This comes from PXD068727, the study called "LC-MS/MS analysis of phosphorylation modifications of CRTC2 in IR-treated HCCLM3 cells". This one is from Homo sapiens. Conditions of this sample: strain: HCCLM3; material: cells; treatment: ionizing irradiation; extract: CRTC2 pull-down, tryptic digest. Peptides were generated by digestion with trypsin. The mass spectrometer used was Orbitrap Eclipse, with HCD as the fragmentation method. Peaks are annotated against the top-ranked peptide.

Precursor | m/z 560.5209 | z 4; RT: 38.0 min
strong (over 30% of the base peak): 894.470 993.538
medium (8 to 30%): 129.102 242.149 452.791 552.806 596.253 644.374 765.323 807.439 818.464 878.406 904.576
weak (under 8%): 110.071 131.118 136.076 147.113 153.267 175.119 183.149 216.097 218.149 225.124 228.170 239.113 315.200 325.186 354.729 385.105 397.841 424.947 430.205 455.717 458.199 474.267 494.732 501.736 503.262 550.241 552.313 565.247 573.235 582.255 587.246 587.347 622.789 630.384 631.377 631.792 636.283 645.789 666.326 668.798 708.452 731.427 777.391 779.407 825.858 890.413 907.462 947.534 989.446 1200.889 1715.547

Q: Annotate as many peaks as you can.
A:
- 110.071: H immonium
- 129.102: y1-H2O
- 147.113: y1
- 218.149: y2
- 239.113: b2
- 397.841: b11+++
- 587.246: b11-H2O++
- 596.253: b11++
- 630.384: y6
- 645.789: b12++
- 731.427: y7
- 777.391: y15++
- 818.464: y8
- 890.413: b17++

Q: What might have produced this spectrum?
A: HTSSC[Carbamidomethyl]LSSHGHVMSTGLLEAK, 99%